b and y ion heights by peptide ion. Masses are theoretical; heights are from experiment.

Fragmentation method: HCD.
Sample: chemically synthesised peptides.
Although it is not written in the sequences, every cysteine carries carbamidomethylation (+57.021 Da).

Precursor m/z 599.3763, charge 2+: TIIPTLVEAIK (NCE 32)
[147.113,3] <y1>,[215.139,97] <b2>,[260.197,1] <y2>,[328.223,6] <b3>,[331.234,4] <y3>,
[425.276,1] <b4>,[435.768,48] <y8++>,[460.277,7] <y4>,[492.310,7] <y9++>,[526.324,1] <b5>,
[559.345,7] <y5>,[672.429,9] <y6>,[773.477,13] <y7>,[870.529,100] <y8>,[983.614,19] <y9>

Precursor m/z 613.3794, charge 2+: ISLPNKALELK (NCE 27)
[147.113,14] <y1>,[201.123,21] <b2>,[260.197,33] <y2>,[314.207,2] <b3>,[389.239,3] <y3>,
[408.253,2] <y7++>,[456.779,77] <y8++>,[483.785,2] <b9++>,[502.324,3] <y4>,[513.321,47] <y9++>,
[556.837,34] <y10++>,[573.361,8] <y5>,[701.456,5] <y6>,[724.435,3] <b7>,[815.499,6] <y7>,
[837.519,3] <b8>,[912.551,100] <y8>,[966.562,21] <b9>,[1025.635,9] <y9>,[1079.646,7] <b10>,
[1112.667,9] <y10>

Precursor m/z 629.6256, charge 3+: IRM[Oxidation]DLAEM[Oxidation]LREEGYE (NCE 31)
[148.060,99] <y1>,[266.631,2] <b4++>,[270.192,1] <b2>,[311.124,15] <y2>,[323.173,3] <b5++>,
[358.692,3] <b6++>,[368.145,1] <y3>,[417.228,1] <b3>,[423.213,2] <b7++>,[496.731,2] <b8++>,
[532.255,10] <b4>,[631.323,6] <b10++>,[645.339,8] <b5>,[695.844,5] <b11++>,[716.376,10] <b6>,
[760.366,23] <b12++>,[782.332,6] <y6>,[788.877,100] <b13++>,[845.419,6] <b7>,[870.408,60] <b14++>,
[895.416,6] <y7>,[992.454,1] <b8>,[1042.451,3] <y8>,[1171.494,1] <y9>